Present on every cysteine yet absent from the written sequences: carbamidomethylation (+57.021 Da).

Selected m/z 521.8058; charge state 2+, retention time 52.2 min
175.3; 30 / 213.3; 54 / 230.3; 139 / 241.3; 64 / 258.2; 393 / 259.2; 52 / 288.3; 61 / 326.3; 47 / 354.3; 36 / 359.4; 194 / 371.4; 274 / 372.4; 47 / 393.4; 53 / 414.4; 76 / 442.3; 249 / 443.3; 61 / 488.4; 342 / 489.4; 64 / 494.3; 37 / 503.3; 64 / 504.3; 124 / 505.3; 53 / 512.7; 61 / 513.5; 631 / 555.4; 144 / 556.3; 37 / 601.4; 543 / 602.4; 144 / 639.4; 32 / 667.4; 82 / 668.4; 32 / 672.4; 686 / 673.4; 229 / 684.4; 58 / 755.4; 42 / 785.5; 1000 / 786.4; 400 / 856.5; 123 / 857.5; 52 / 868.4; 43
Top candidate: WALALEALR
Estimated confidence: confident
Other contenders: n/a
Formula: C49H79N13O12 | Precursor mass error: -0.1 ppm | Backbone bonds with an ion: 8 of 8 | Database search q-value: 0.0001 | Precursor neutral mass: 1041.597 Da | Order not shown by the fragments: none
Fragment ions: 175.3 [y1+], 230.3 [a2+], 258.2 [b2+], 288.3 [y2+], 359.4 [y3+], 371.4 [b3+], 372.4 [b3+ iso1], 393.4 [y7++], 414.4 [a4+], 442.3 [b4+], 443.3 [b4+ iso1], 488.4 [y4+], 489.4 [y4+ iso1], 555.4 [b5+], 556.3 [b5+ iso1], 601.4 [y5+], 602.4 [y5+ iso1], 667.4 [b6-NH3+], 668.4 [b6-NH3+ iso1], 672.4 [y6+], 673.4 [y6+ iso1], 684.4 [b6+], 755.4 [b7+], 785.5 [y7+], 786.4 [y7+ iso1], 856.5 [y8+], 857.5 [y8+ iso1]

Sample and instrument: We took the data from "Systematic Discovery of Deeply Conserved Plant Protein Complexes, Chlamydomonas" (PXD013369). The sample under study is from Chlamydomonas reinhardtii. Protein cleavage by trypsin. The spectra were recorded with CID fragmentation. Fragments were measured at unit resolution, so match them within 0.5 m/z.